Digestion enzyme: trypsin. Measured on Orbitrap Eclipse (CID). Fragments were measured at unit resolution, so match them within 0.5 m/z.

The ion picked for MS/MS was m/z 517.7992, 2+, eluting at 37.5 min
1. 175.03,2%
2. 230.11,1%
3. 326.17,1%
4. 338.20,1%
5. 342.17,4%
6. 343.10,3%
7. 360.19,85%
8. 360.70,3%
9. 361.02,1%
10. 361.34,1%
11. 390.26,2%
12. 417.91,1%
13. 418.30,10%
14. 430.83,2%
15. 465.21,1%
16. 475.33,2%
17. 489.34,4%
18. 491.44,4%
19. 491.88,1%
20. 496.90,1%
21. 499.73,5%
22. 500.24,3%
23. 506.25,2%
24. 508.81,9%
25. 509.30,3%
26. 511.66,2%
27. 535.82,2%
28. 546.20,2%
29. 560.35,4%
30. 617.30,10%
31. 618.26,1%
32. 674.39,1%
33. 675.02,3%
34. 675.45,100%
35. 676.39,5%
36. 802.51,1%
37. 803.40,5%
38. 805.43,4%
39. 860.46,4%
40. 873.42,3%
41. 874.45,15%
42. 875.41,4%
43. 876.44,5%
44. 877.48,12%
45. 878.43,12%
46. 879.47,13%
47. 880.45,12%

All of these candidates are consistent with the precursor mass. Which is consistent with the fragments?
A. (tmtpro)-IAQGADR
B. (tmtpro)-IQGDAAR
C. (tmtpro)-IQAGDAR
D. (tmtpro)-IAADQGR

Candidate D.

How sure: confident, 99%
Fragment ions:
342.17 y3-H2O
360.19 y3
390.26 a1
418.30 b1
489.34 b2
508.81 p-H2O(2+)
560.35 b3
617.30 y6
618.26 y6 isotope
675.45 b4
676.39 b4 isotope
803.40 b5
860.46 b6